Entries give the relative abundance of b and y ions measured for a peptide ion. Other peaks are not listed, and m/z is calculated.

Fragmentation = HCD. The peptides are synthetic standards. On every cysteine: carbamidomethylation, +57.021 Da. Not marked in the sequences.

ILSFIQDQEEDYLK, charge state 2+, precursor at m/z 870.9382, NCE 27
147.113 16 y1
227.175 79 b2
260.197 15 y2
314.207 43 b3
423.260 18 y3
461.276 53 b4
538.287 17 y4
574.360 16 b5
584.262 11 y9++
640.804 21 y10++
667.330 17 y5
702.419 6 b6
714.338 8 y11++
757.854 14 y12++
796.372 18 y6
814.396 9 y13++
817.445 4 b7
924.431 20 y7
945.504 1 b8
1039.458 67 y8
1074.547 2 b9
1167.516 100 y9
1203.589 1 b10
1280.600 52 y10
1318.616 3 b11
1427.669 21 y11
1481.679 1 b12
1514.701 59 y12
1627.785 3 y13

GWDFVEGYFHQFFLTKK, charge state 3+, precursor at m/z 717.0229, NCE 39
147.113 25 y1
244.108 100 b2
275.208 23 y2
359.135 51 b3
376.255 22 y3
489.340 10 y4
524.801 10 y8++
598.335 4 y9++
636.408 11 y5
708.377 9 y11++
734.314 4 b6
772.898 3 y12++
783.476 15 y6
822.433 5 y13++
895.967 2 y14++
911.535 11 y7
1048.594 17 y8
1195.662 10 y9
1358.726 3 y10
1415.747 6 y11
1544.790 5 y12

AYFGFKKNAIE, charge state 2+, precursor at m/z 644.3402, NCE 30
148.060 13 y1
235.108 96 b2
261.145 21 y2
382.176 15 b3
425.245 6 y7++
439.198 12 b4
453.756 51 y8++
478.753 8 b8++
514.272 19 b9++
527.290 100 y9++
570.814 30 b10++
574.320 14 y5
586.266 4 b5
608.822 25 y10++
702.414 24 y6
842.456 7 b7
849.483 12 y7
906.504 89 y8
956.499 7 b8
1027.536 20 b9
1053.573 33 y9

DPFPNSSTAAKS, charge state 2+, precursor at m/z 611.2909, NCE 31
213.087 40 b2
234.145 8 y2
305.182 3 y3
360.155 24 b3
376.219 2 y4
431.717 21 y9++
457.208 1 b4
477.267 2 y5
505.251 23 y10++
553.777 5 y11++
564.299 2 y6
651.331 5 y7
765.374 11 y8
862.427 100 y9
917.400 4 b9
988.437 5 b10
1009.495 13 y10

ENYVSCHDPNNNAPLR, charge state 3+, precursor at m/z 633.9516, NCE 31
175.119 11 y1
193.132 2 y3++
244.093 39 b2
288.203 3 y2
385.256 54 y3
407.156 15 b3
448.241 9 y8++
456.293 35 y4
506.225 1 b4
570.336 37 y5
574.284 28 y10++
654.299 19 y11++
684.379 23 y6
697.815 81 y12++
747.349 44 y13++
798.422 10 y7
828.881 34 y14++
885.902 4 y15++
895.474 100 y8
1005.373 4 b8
1010.501 25 y9
1147.560 9 y10

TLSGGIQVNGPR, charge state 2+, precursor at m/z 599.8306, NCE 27
175.119 1 y1
215.139 34 b2
272.172 2 y2
302.171 7 b3
329.193 7 y3
335.685 1 y6++
392.227 2 y7++
416.214 3 b5
420.738 1 y8++
443.236 15 y4
449.249 2 y9++
492.765 18 y10++
529.298 2 b6
542.305 15 y5
549.307 3 y11++
657.357 1 b7
670.363 35 y6
756.425 1 b8
783.447 7 y7
840.469 11 y8
897.490 23 y9
984.522 100 y10

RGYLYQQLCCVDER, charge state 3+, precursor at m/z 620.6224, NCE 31
175.119 14 y1
304.162 46 y2
327.174 12 b5++
339.647 5 y5++
377.193 9 b3
391.203 19 b6++
419.188 20 y3
419.663 15 y6++
455.233 12 b7++
476.205 5 y7++
490.277 77 b4
511.775 8 b8++
518.257 15 y4
653.341 73 b5
678.288 50 y5
781.399 43 b6
838.318 100 y6
909.458 52 b7
951.402 43 y7
1022.542 13 b8
1079.461 15 y8
1182.572 1 b9
1207.519 3 y9

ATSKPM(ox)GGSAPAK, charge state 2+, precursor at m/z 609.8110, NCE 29
147.113 28 y1
173.092 6 b2
218.150 5 y2
315.203 29 y3
386.240 3 y4
388.219 4 b4
416.205 19 y9++
480.253 16 y10++
523.769 18 y11++
574.292 11 y12++
587.315 3 y7
734.350 5 y8
746.350 4 b8
831.403 100 y9
904.419 23 b10
1046.530 4 y11
1072.509 6 b12

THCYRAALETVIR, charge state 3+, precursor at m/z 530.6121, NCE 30
175.119 9 y1
239.114 25 b2
288.203 2 y2
359.658 2 b5++
387.271 2 y3
399.145 2 b3
430.695 4 b7++
487.237 3 b8++
488.319 7 y4
514.814 2 y9++
551.759 2 b9++
596.346 12 y10++
602.282 2 b10++
617.362 5 y5
676.361 100 y11++
730.446 3 y6
744.891 6 y12++
801.483 2 y7
872.520 2 y8